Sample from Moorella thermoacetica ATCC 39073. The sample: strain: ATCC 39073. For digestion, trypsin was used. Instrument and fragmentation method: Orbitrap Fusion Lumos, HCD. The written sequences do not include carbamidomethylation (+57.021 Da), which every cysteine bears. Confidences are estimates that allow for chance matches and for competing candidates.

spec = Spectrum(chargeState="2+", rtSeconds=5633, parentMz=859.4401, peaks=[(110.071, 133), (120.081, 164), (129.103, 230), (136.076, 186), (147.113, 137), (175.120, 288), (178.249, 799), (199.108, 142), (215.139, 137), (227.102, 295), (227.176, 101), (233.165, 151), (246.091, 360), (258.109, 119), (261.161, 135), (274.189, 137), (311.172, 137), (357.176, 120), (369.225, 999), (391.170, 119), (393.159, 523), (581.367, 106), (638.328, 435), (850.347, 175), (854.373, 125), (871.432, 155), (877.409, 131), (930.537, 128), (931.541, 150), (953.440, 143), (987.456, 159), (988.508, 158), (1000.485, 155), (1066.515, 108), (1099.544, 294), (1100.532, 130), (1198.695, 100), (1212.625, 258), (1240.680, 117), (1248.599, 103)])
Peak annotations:
- 147.113: y1
- 871.432: y7
- 1000.485: y8
- 1099.544: y9
- 1212.625: y10
- 246.091: b2
- 393.159: b3
- 129.103: y1-H2O
- 110.071: Imm-H
- 120.081: Imm-F
Leading candidate: MNFILVEHMDEVLK
Probability: 0.99
Modified residues: none | Chemical formula: C77H124N18O22S2 | Monoisotopic mass: 1716.8579 Da | Explained intensity: 28% | Backbone bonds with an ion: 7 of 13 | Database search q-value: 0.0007 | Precursor neutral mass: 1716.866 Da